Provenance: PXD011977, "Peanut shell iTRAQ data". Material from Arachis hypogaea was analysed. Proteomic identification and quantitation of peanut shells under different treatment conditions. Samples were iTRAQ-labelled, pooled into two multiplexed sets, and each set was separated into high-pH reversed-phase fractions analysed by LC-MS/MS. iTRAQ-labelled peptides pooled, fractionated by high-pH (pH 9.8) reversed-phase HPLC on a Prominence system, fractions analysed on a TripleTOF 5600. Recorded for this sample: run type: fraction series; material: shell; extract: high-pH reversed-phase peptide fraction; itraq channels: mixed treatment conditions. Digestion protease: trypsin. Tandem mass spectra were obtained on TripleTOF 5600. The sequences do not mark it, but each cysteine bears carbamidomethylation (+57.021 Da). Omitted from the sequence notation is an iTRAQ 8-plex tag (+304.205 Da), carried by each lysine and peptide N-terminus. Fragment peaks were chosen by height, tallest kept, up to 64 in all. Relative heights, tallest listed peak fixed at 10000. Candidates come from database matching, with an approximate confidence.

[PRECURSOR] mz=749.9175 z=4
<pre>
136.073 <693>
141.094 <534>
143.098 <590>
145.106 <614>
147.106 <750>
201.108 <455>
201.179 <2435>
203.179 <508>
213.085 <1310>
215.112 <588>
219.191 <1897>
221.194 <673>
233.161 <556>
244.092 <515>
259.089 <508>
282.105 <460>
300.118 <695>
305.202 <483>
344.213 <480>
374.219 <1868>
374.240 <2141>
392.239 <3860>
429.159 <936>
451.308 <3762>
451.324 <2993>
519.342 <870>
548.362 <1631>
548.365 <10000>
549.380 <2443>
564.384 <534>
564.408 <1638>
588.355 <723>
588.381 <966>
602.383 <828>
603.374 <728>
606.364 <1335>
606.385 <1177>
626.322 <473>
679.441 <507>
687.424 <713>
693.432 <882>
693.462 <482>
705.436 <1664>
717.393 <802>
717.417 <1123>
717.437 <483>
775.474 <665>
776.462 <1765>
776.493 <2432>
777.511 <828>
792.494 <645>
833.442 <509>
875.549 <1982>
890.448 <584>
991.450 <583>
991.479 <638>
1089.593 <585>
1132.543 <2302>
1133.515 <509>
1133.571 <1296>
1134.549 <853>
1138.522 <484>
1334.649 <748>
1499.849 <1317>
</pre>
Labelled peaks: 451.324 [y1] | 519.342 [b2] | 564.408 [y2] | 588.355 [b3-H2O] | 606.385 [b3] | 687.424 [b4-H2O] | 693.432 [y3] | 705.436 [b4] | 775.474 [y4-NH3] | 776.493 [b5] | 875.549 [b6]
Best hit: TLSVAVTNDNGDITTIADVVELK
Conf.: fairly high, 90%
PTMs: only the fixed ones; Chemical formula: C116[13C]14H222N32[15N]2O45; Precursor mass error: -4.3 ppm; Matched intensity: 20%; Bonds covered: 8 of 22; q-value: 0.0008; Species: Arachis hypogaea; Measured neutral mass: 2995.641 Da; Order not fixed by the main ion series: T1-L2, T7-V20